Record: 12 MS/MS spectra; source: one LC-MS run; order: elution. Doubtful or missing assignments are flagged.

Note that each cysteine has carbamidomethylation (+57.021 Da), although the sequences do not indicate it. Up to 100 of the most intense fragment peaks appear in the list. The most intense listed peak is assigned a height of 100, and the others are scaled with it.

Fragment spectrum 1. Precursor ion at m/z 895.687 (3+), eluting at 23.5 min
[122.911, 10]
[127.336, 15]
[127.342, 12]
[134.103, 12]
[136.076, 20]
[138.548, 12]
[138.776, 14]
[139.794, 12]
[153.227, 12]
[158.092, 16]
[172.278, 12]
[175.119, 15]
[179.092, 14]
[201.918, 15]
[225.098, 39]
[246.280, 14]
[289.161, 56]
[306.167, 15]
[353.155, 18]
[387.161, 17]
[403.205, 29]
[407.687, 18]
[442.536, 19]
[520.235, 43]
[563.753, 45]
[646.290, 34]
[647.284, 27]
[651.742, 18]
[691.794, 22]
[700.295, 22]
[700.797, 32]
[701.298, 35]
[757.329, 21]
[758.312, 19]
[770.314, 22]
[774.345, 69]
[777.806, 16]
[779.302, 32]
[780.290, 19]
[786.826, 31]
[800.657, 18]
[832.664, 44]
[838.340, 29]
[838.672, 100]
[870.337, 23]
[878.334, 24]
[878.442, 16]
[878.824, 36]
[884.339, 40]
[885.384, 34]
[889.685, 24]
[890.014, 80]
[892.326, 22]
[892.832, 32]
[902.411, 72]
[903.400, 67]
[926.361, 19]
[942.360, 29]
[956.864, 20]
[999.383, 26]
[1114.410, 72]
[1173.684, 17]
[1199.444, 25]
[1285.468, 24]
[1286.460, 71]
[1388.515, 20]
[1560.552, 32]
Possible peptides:
- GDDRDGYYGN(deam)GDTGDSHQQNENGGR (fairly confident, 95%)
Chemical formula: C104H149N37O48
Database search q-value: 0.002
What each peak is: {"136.076": "Imm-Y", "158.092": "y1-NH3", "175.119": "y1", "225.098": "int. SH", "289.161": "y3", "353.155": "int. SHQ", "387.161": "int. DDR", "403.205": "y4", "520.235": "y9^2", "563.753": "y10^2", "646.290": "y6", "691.794": "y13-NH3^2", "700.295": "y13^2", "700.797": "y13^2 iso1", "701.298": "y13^2 iso2", "757.329": "y7-NH3", "774.345": "y7", "777.806": "y15-NH3^2", "779.302": "b7", "780.290": "b15^2", "838.340": "y23^3", "885.384": "y8-NH3", "889.685": "parent-H2O^3", "890.014": "parent-NH3^3", "892.326": "b17^2", "892.832": "b17^2 iso1", "902.411": "y8", "942.360": "b8", "999.383": "b9", "1114.410": "b10", "1286.460": "b12"}

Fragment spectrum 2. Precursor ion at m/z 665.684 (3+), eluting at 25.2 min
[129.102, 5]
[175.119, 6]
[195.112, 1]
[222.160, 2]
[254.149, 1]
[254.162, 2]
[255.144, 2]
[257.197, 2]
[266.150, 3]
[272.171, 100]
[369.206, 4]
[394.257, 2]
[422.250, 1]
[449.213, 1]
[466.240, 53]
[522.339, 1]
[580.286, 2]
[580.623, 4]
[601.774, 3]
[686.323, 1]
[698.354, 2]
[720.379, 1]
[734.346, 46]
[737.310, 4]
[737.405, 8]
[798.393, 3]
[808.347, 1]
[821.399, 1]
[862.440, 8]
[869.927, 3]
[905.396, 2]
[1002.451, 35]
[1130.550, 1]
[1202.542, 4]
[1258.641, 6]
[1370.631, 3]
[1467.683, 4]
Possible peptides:
- KKPPAPAGN(-nh3)GELDPPRDPR (doubtful, 35%)
What each peak is: {"129.102": "b2^2", "175.119": "y1", "195.112": "int. PP", "254.162": "y2-H2O", "255.144": "y2-NH3", "257.197": "b2", "266.150": "int. PPA", "272.171": "y2", "369.206": "y6^2", "466.240": "int. DPPR", "522.339": "b5", "580.286": "y17^3", "580.623": "y17^3 iso1", "720.379": "y6-NH3", "737.405": "y6", "821.399": "y16^2", "862.440": "b17^2", "869.927": "y17^2", "1258.641": "b13"}

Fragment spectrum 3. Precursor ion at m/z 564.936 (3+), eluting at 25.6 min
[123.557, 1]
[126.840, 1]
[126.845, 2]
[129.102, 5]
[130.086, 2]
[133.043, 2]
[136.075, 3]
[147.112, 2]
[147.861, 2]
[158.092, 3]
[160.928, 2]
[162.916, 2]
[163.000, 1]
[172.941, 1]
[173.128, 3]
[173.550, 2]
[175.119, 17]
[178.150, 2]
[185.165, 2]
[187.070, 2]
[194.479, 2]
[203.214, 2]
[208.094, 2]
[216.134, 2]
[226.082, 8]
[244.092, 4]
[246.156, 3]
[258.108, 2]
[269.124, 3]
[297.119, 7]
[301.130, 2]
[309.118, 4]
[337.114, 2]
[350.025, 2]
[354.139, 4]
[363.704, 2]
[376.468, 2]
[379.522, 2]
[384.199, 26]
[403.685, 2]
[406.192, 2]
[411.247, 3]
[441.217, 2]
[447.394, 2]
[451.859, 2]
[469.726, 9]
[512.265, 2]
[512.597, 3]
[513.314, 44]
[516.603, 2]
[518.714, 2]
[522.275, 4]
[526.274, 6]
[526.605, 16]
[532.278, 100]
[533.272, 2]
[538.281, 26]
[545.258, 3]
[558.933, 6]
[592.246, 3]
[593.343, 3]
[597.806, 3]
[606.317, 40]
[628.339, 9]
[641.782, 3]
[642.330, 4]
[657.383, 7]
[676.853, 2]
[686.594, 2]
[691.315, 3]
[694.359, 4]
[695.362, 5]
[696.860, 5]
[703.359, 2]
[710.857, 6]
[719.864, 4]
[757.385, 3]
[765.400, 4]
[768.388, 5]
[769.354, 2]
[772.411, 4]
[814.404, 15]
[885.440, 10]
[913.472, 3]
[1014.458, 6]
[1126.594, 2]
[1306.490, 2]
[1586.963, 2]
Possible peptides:
- RSAS(ph)PARDDFVVHR (leaning, 70%)
- RS(ph)ASPARDDFVVHR (doubtful, 25%)
Same sequence; the site is what is uncertain.
What each peak is for the first candidate: {"158.092": "b3^2", "175.119": "y1", "384.199": "b4-H3PO4", "403.685": "b7^2", "411.247": "y3", "469.726": "b9-H3PO4^2", "518.714": "b9^2", "522.275": "y8^2", "532.278": "parent-H3PO4^3", "558.933": "parent-H2O^3", "592.246": "b10^2", "597.806": "y10-NH3^2", "606.317": "y10^2", "641.782": "b11^2", "642.330": "b12-H3PO4^2", "657.383": "y5", "691.315": "b12^2", "710.857": "b13-H3PO4^2", "719.864": "y13-H3PO4^2", "772.411": "y6"}

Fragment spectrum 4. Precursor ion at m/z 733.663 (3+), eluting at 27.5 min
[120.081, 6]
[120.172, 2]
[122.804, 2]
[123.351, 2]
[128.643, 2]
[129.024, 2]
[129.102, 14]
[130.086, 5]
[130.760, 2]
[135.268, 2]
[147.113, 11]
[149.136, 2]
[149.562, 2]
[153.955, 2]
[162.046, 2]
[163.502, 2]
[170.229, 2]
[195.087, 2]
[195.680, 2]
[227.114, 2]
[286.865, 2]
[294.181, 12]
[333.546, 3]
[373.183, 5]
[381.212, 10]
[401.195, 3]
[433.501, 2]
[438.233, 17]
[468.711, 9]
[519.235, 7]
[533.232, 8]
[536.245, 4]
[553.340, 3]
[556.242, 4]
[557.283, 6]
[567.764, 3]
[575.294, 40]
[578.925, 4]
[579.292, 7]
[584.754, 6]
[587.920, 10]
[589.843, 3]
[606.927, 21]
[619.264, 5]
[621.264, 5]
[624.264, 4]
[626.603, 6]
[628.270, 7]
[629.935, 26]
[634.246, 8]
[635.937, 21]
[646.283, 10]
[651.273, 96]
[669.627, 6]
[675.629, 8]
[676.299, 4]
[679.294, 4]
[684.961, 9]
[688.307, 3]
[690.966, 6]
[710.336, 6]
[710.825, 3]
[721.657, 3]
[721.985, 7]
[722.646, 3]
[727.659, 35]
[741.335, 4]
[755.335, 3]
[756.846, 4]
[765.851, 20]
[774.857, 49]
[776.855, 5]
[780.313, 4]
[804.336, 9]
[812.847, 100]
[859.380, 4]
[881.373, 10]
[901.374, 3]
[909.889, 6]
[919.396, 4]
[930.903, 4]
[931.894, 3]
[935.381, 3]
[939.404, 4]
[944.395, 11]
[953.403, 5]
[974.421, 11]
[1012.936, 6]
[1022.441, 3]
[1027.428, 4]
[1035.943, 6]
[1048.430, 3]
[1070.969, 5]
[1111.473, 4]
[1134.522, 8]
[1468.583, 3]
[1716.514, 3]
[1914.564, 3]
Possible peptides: unassigned

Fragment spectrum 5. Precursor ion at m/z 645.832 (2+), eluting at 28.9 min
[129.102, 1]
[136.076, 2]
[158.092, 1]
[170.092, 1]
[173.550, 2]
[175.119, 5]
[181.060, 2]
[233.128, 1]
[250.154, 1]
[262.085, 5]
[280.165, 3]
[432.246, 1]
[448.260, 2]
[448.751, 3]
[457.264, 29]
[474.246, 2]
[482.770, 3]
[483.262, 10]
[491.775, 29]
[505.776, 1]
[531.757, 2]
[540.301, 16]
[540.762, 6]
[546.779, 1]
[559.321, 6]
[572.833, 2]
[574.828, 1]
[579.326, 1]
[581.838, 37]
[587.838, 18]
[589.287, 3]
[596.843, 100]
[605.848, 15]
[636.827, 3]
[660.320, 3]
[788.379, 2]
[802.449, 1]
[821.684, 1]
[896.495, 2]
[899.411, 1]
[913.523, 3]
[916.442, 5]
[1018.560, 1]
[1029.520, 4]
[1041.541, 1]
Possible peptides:
- IPS(ph)PTRPSLSR (confident, 99%)
Chemical formula: C52H92N17O19P
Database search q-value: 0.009
What each peak is: {"158.092": "y1-NH3", "175.119": "y1", "280.165": "y5^2", "448.260": "y8-H2O^2", "448.751": "y8-NH3^2", "457.264": "y8^2", "491.775": "y9-H3PO4^2", "531.757": "y9-H2O^2", "540.301": "y10-H3PO4^2", "540.762": "y9^2", "559.321": "y5", "589.287": "y10^2", "596.843": "parent-H3PO4^2", "636.827": "parent-H2O^2", "896.495": "y8-NH3", "899.411": "b8-NH3", "913.523": "y8", "916.442": "b8", "1018.560": "b10-H3PO4", "1029.520": "b9"}

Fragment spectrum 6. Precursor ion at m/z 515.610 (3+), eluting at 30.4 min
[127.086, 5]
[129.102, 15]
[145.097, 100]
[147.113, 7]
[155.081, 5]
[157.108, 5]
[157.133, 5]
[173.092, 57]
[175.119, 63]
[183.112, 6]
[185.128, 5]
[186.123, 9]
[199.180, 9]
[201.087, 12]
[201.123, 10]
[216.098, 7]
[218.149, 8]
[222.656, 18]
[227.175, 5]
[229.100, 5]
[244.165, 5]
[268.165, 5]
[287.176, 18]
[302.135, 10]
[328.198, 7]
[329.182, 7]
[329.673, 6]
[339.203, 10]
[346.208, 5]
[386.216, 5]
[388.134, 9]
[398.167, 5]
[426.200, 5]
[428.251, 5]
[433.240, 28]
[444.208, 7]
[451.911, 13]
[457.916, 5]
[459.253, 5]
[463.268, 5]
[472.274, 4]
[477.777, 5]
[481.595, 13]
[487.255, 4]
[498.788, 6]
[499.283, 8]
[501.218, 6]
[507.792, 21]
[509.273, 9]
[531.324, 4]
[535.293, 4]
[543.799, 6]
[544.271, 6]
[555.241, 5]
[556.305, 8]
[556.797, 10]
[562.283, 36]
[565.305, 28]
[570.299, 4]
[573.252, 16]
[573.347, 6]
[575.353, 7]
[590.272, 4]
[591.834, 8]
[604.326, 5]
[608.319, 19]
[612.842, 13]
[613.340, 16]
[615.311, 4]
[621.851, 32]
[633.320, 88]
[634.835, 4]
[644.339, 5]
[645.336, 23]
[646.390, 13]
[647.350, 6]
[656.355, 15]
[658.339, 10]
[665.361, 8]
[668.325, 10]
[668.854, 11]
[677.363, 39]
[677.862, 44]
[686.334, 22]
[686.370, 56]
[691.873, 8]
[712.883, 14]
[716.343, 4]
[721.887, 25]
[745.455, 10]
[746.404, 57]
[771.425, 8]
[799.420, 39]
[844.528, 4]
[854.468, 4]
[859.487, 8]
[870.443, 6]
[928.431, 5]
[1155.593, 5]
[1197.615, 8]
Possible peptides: unassigned

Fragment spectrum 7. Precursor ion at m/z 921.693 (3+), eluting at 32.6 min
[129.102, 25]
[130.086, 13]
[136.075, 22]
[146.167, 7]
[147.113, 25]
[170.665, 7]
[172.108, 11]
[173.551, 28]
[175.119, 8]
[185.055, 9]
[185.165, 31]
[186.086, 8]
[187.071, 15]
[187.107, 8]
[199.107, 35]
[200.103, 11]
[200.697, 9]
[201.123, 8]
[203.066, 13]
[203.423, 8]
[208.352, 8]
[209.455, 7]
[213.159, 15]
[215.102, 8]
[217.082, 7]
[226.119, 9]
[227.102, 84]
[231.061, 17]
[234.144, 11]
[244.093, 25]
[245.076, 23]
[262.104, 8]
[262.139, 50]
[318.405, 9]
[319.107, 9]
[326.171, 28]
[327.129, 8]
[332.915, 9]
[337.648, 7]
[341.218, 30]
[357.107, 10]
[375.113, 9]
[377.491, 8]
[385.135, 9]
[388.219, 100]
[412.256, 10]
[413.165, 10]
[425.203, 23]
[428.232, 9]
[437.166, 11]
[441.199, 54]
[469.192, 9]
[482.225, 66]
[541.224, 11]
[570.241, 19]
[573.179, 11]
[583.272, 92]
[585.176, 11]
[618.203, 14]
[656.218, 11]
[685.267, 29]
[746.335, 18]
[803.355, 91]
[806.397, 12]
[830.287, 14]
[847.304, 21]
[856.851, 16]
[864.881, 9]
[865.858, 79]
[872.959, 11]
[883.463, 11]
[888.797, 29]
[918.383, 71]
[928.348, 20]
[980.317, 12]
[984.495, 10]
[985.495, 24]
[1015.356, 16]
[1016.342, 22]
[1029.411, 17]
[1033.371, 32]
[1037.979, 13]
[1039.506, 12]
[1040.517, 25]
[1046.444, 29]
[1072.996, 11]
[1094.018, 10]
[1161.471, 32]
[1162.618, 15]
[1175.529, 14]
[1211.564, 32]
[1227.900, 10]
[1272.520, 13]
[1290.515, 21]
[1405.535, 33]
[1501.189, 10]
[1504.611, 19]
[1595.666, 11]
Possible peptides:
- DDSGNETGAGEPEVDEDQN(deam)GYTGYDK (confident, 99%)
Chemical formula: C111H159N29O54
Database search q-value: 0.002
What each peak is: {"129.102": "y1-H2O", "130.086": "y1-NH3", "136.075": "Imm-Y", "147.113": "y1", "186.086": "int. GAG", "187.071": "int. GE", "187.107": "int. VD-CO", "199.107": "int. EP-CO", "203.066": "a2", "215.102": "int. VD", "217.082": "int. DE-CO", "227.102": "int. EP", "231.061": "b2", "244.093": "int. NE", "245.076": "int. DE", "262.139": "y2", "326.171": "int. PEV", "357.107": "b4-H2O", "375.113": "b4", "413.165": "int. GEPE", "425.203": "y3", "437.166": "int. N(deam)GYT", "441.199": "int. PEVD", "482.225": "y4", "570.241": "int. PEVDE", "583.272": "y5", "618.203": "b6", "685.267": "int. PEVDED", "746.335": "y6", "803.355": "y7", "830.287": "b9-NH3", "847.304": "b9", "856.851": "y15-H2O^2", "865.858": "y15^2", "918.383": "y8", "1015.356": "b11-H2O", "1016.342": "b11-NH3", "1029.411": "y9-NH3", "1033.371": "b11", "1046.444": "y9", "1161.471": "y10", "1290.515": "y11", "1405.535": "y12", "1504.611": "y13"}

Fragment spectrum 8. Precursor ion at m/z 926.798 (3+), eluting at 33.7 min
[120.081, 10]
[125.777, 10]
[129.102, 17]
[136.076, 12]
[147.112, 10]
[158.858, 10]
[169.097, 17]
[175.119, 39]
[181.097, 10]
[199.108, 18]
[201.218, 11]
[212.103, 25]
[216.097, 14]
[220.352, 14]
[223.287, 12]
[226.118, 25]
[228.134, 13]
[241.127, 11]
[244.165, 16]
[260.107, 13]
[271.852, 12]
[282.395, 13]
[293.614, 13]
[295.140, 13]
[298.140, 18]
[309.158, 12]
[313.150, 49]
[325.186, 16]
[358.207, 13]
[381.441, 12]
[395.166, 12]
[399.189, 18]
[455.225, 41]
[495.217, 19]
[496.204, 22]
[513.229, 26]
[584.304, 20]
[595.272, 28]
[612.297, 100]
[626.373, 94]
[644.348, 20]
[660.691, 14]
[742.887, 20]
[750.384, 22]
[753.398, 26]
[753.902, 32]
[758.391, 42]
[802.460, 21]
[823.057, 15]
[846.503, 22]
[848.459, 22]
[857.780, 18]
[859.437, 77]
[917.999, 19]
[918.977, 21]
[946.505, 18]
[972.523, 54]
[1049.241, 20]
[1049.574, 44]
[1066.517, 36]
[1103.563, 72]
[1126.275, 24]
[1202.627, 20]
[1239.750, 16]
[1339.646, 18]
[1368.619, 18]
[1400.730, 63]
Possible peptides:
- PAETNVPQTQPNTPTVMITNNQQVR (confident, 99%)
Chemical formula: C116H192N36O41S
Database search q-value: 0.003
What each peak is: {"169.097": "b2", "175.119": "y1", "181.097": "int. TP-H2O", "199.108": "int. TP", "212.103": "int. PN", "216.097": "int. TN", "226.118": "int. PQ", "228.134": "int. QV", "295.140": "int. PNT-H2O", "298.140": "b3", "313.150": "int. PNT", "325.186": "int. VPQ", "399.189": "b4", "455.225": "int. PQTQ", "495.217": "b5-H2O", "496.204": "b5-NH3", "513.229": "b5", "584.304": "a6", "595.272": "b6-NH3", "612.297": "b6", "644.348": "y5", "742.887": "y13-NH3^2", "758.391": "y6", "859.437": "y7", "972.523": "y8", "1066.517": "b10", "1103.563": "y9", "1202.627": "y10", "1400.730": "y12"}

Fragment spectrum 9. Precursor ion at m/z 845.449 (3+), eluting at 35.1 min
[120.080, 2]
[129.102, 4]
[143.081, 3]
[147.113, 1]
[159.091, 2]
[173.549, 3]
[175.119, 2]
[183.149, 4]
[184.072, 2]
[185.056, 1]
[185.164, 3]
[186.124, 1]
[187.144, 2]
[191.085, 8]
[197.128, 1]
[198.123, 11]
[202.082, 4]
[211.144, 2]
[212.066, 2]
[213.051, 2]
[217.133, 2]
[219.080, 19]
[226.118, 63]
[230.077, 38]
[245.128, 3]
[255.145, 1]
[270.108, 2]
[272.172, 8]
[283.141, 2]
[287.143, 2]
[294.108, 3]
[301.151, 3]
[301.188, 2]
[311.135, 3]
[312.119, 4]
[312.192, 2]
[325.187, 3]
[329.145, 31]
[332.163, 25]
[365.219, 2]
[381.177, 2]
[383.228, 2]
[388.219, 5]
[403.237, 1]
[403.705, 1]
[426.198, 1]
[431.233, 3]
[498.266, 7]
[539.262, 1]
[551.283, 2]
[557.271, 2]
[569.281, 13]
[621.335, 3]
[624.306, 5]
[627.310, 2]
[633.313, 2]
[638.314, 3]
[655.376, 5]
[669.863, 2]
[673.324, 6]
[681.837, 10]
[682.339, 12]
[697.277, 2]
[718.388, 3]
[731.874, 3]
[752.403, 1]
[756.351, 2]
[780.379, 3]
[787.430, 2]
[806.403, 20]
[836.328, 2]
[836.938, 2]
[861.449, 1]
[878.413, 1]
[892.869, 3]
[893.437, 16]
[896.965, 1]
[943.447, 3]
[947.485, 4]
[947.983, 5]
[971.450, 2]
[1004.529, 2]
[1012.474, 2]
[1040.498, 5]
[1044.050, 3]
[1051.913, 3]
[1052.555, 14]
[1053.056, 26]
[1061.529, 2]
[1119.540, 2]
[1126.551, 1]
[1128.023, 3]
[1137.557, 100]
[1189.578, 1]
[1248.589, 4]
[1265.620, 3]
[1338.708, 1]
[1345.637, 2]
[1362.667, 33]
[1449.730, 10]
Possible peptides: unassigned

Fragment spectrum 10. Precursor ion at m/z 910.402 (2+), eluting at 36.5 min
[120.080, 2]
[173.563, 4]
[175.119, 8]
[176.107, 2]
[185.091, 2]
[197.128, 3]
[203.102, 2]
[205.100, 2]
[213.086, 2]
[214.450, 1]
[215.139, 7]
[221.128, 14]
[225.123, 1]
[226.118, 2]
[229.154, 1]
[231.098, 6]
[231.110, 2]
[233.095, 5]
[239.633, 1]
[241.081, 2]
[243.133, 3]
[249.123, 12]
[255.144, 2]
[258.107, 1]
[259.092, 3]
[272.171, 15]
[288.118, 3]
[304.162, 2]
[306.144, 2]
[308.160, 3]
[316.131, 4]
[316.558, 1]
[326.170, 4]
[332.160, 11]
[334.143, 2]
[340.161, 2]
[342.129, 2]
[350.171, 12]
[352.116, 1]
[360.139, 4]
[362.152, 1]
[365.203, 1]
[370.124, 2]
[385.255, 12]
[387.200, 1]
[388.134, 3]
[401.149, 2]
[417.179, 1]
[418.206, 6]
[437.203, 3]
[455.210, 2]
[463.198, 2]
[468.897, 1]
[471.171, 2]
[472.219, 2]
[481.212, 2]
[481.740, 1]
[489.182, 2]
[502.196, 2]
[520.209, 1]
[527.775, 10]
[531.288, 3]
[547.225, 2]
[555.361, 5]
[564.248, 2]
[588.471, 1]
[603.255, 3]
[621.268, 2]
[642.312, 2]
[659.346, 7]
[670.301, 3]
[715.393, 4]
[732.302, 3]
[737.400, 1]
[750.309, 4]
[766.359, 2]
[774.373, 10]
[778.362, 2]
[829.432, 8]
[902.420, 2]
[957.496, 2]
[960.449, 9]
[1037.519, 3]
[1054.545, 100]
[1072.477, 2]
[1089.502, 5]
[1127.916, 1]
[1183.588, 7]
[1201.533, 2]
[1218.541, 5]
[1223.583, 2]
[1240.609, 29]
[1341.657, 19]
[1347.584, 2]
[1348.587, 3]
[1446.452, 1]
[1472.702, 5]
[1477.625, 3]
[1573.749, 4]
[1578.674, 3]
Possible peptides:
- Q(deam)LTEEEEWDQLNER (fairly confident, 90%)
Chemical formula: C76H114N20O32
What each peak is: {"175.119": "y1", "215.139": "a2", "225.123": "b2-H2O", "243.133": "b2", "304.162": "y2", "326.170": "b3-H2O", "418.206": "y3", "455.210": "b4-H2O", "472.219": "y7-NH3^2", "531.288": "y4", "659.346": "y5", "774.373": "y6", "960.449": "y7", "1072.477": "y8-NH3", "1089.502": "y8", "1218.541": "y9", "1347.584": "y10", "1348.587": "y10 iso1"}

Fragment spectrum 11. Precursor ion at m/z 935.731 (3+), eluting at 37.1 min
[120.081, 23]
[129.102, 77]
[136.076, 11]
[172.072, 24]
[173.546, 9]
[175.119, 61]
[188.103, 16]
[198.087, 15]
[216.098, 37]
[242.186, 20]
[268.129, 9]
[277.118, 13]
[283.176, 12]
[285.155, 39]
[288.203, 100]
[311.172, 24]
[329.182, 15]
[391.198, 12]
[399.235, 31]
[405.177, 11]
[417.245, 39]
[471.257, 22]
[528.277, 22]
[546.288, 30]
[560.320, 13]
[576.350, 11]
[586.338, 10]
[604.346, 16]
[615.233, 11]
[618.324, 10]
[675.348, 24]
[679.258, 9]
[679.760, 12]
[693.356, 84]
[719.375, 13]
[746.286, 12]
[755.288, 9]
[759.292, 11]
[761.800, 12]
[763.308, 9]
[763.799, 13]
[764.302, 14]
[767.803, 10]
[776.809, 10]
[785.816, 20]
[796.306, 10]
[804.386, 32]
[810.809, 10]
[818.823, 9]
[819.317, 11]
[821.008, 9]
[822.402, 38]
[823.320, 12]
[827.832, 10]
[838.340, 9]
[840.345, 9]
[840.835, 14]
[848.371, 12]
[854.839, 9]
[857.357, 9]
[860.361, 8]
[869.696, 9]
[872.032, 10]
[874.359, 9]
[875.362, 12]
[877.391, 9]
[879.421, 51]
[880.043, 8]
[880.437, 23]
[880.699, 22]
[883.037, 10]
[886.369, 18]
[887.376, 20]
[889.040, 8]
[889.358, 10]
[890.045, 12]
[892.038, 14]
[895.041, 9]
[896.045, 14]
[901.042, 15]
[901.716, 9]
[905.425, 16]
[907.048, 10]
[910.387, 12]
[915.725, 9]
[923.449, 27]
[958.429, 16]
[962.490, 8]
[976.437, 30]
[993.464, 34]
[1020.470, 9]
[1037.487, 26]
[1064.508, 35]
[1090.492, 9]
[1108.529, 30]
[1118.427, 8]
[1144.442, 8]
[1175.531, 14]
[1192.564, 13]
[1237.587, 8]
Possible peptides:
- NTLKFDKDYDFEQANTEFEELR + an iron(III) ion in place of three protons (+52.911 Da) (site open) (fairly confident, 90%)
What each peak is: {"120.081": "Imm-F", "136.076": "Imm-Y", "175.119": "y1", "188.103": "a2", "198.087": "b2-H2O", "216.098": "b2", "242.186": "int. LK", "277.118": "int. FE", "288.203": "y2", "311.172": "b3-H2O", "329.182": "b3", "391.198": "int. KFD", "399.235": "y3-H2O", "405.177": "int. FEQ", "417.245": "y3", "528.277": "y4-H2O", "546.288": "y4", "576.350": "a5", "586.338": "b5-H2O", "604.346": "b5", "675.348": "y5-H2O", "693.356": "y5", "719.375": "b6", "804.386": "y6-H2O", "822.402": "y6", "923.449": "y7", "962.490": "b8", "1020.470": "y8-NH3", "1037.487": "y8", "1108.529": "y9"}

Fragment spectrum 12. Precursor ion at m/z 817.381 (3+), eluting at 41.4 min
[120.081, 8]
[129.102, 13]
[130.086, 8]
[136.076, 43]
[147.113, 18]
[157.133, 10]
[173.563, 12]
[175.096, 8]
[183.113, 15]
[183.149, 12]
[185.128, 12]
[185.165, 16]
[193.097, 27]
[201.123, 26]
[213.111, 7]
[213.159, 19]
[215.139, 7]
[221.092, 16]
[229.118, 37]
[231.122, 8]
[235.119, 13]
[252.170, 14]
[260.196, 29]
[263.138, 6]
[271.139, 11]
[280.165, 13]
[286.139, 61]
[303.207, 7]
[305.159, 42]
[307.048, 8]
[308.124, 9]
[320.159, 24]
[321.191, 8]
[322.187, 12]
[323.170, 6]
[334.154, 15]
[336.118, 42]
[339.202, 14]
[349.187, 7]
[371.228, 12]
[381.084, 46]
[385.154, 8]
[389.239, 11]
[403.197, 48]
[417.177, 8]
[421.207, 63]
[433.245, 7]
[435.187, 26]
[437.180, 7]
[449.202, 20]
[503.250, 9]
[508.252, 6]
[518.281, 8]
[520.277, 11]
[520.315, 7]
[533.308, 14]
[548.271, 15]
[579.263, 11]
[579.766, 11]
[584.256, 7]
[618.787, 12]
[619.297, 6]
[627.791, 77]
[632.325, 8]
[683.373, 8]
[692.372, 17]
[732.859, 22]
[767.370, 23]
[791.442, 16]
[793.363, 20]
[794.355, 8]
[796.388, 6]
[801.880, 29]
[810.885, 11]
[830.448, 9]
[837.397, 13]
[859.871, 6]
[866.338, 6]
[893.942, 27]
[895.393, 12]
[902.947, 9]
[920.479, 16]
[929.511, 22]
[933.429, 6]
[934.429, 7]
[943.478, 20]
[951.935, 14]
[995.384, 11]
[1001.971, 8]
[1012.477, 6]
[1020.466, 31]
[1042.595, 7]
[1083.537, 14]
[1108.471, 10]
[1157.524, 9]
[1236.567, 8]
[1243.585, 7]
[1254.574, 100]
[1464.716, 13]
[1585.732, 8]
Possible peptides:
- LDGYVLASS(ph)PIPHSDWNEELK (confident, 98%)
Chemical formula: C107H161N26O38P
What each peak is: {"129.102": "y1-H2O", "130.086": "y1-NH3", "136.076": "Imm-Y", "147.113": "y1", "201.123": "a2", "229.118": "b2", "260.196": "y2", "286.139": "b3", "320.159": "int. GYV", "336.118": "int. DGY", "371.228": "y3-H2O", "389.239": "y3", "421.207": "a4", "433.245": "int. GYVL", "435.187": "int. DGYV", "437.180": "int. PHSD", "449.202": "b4", "518.281": "y4", "520.277": "a5", "548.271": "b5", "579.263": "y9^2", "579.766": "y9^2 iso1", "618.787": "y10-H2O^2", "627.791": "y10^2", "632.325": "y5", "732.859": "y12^2", "767.370": "y13-H3PO4^2", "810.885": "y14-H3PO4^2", "859.871": "y14^2", "895.393": "y15^2", "902.947": "y16-H3PO4^2", "933.429": "y7", "951.935": "y16^2", "1020.466": "y8", "1157.524": "y9", "1236.567": "y10-H2O", "1254.574": "y10", "1464.716": "y12"}

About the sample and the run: The enzyme used for digestion was trypsin. Source instrument: Orbitrap Fusion.